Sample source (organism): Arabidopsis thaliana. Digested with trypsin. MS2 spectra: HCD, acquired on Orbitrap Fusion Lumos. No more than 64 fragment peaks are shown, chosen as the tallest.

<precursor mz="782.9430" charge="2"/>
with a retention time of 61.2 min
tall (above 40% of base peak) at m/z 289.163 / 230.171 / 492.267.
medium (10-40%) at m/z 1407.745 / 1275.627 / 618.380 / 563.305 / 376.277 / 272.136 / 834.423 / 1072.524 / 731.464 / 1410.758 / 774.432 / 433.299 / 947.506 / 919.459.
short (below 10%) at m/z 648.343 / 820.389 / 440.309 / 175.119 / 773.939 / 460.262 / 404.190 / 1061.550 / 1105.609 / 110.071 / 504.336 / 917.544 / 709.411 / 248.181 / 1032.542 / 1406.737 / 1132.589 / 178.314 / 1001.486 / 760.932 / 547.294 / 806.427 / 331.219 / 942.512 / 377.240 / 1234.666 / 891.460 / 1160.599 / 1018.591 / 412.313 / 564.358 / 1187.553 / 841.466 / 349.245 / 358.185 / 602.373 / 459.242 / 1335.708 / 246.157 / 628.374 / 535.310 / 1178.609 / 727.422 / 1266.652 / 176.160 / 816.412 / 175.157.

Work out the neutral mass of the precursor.
It comes to 1563.871 Da, via (m/z − 1.00728) × 2.

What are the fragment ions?
tag ion at 230.171 | b1 at 331.219 | y1 at 376.277 | y2 at 433.299 | b2 at 460.262 | y3 at 504.336 | b3 at 547.294 | y4 at 618.380 | b4 at 648.343 | y5 at 731.464 | parent-H2O^2+ at 773.939 | parent-NH3^2+ at 774.432 | a5 at 806.427 | b5-H2O at 816.412 | b5 at 834.423 | y6 at 917.544 | b6 at 947.506 | y7 at 1018.591 | b7 at 1061.550 | b8 at 1132.589 | y9 at 1234.666

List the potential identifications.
{"(tmt)-TESTWLNAGK(tmt)": 0.99}

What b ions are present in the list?
b1, b2, b3, b4, b5, b6, b7 and b8.

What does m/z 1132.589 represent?
mz=1132.589; ion=b8; description=the first 8 residues (TESTWLNA), charge 1+

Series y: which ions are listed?
y1, y2, y3, y4, y5, y6, y7 and y9.